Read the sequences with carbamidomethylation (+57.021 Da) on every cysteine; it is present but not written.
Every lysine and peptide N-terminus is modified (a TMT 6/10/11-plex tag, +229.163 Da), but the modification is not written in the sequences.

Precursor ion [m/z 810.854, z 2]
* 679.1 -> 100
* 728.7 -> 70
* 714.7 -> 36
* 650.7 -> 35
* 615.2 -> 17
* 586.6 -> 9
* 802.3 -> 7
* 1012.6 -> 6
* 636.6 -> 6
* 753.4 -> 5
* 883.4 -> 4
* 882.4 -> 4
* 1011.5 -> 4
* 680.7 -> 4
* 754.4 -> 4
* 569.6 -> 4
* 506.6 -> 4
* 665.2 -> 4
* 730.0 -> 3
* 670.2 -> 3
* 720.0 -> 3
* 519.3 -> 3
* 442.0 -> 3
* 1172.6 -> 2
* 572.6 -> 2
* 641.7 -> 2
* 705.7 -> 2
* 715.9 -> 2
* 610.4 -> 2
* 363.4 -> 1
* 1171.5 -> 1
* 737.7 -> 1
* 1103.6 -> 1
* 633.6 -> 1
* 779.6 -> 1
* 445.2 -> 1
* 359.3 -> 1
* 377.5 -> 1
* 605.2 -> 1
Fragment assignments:
| m/z | ion |
|---|---|
| 519.3 | b2 |
| 586.6 | b7++ |
| 615.2 | b8++ |
| 650.7 | b9++ |
| 679.1 | b10++ |
| 728.7 | b11++ |
| 753.4 | b4 |
| 882.4 | b5 |
| 1011.5 | b6 |
| 1171.5 | b7 |
Leading candidate: ECPHEECGAGVF
Reliability: 0.99
PTMs: only the fixed ones
Calculated monoisotopic mass: 1619.6911 Da
Protein's organism: Paratrimastix pyriformis
Precursor neutral mass: 1619.693 Da
Residues whose order the peaks leave open: E1-C2, P3-H4

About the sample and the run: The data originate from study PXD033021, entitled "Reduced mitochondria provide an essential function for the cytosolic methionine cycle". In terms of species, the sample is from Paratrimastix pyriformis. Conditions of this sample: material: cells; tmt channels: differential centrifugation subcellular fractions (LOPIT). The protease here was trypsin. Instrument = Orbitrap Fusion; fragmentation = CID. Expect fragment mass errors of up to 0.5 m/z.